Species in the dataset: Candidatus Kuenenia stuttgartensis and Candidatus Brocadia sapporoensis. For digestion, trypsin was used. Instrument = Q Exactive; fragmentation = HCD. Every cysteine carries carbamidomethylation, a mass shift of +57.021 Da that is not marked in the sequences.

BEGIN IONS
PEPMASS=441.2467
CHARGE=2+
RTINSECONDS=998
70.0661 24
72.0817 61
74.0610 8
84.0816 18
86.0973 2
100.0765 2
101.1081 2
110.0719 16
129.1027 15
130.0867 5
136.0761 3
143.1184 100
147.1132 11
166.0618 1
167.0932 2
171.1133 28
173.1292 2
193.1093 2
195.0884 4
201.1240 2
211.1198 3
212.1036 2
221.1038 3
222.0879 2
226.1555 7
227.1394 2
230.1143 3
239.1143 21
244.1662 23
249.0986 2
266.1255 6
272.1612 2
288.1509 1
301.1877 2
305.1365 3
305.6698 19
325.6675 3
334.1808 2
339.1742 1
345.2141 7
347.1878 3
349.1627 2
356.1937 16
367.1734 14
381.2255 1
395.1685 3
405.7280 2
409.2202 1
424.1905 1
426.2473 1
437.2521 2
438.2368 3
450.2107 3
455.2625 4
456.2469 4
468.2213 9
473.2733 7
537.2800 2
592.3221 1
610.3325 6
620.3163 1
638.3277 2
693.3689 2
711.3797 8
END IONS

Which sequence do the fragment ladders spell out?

Charge 2+ and m/z 441.2467 put the neutral mass of the precursor at 880.479 Da.

y ladder from the C-terminus, baseline water + proton = 19.018:
y1 147.1132: +128.0954 = K
y2 244.1662: +97.0530 = P
y3 345.2141: +101.0479 = T
y4 473.2733: +128.0592 = Q
y5 610.3325: +137.0592 = H
y6 711.3797: +101.0472 = T
Beyond the last y ion, up to the whole peptide (MH+): 170.11 = a gap (could be A + V, or G + L/I, in either order)

In the b series, reading runs from the N-terminus and begins at a proton (1.007):
b2 171.1133: +170.1060 = a gap (could be A + V, or G + L/I, in either order)
b3 272.1612: +101.0479 = T
b4 409.2202: +137.0590 = H
b5 537.2800: +128.0598 = Q
b6 638.3277: +101.0477 = T
Last b ion to whole peptide (MH+, less water): 225.15 = a gap (could be K + P, in either order)

Result: [170.1060 Da]THQTPK, incomplete where a mass is shown.

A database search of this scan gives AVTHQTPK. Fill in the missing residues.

170.1060: AV, 170.106 by calculation
The peptide's calculated mass is 880.477 Da.

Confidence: confident
Ions assigned: 70.0661 = imm. P, 72.0817 = imm. V, 74.0610 = imm. T, 84.0816 = imm. K-17, 101.1081 = imm. K, 110.0719 = imm. H, 129.1027 = y1-18, 130.0867 = y1-17, 143.1184 = a2, 147.1132 = y1, 171.1133 = b2, 173.1292 = internal-VT-28, 201.1240 = internal-VT, 211.1198 = internal-TH-28, 212.1036 = internal-QT-18, 221.1038 = internal-TH-18, 226.1555 = y2-18, 227.1394 = y2-17, 230.1143 = internal-QT, 239.1143 = internal-TH, 244.1662 = y2, 266.1255 = internal-HQ, 272.1612 = b3, 305.6698 = y5(2+), 345.2141 = y3, 347.1878 = y6-18(2+), 349.1627 = internal-THQ-18, 356.1937 = y6(2+), 367.1734 = internal-THQ, 381.2255 = a4, 405.7280 = y7(2+), 409.2202 = b4, 455.2625 = y4-18, 456.2469 = y4-17, 468.2213 = internal-THQT, 473.2733 = y4, 537.2800 = b5, 592.3221 = y5-18, 610.3325 = y5, 620.3163 = b6-18, 638.3277 = b6, 693.3689 = y6-18, 711.3797 = y6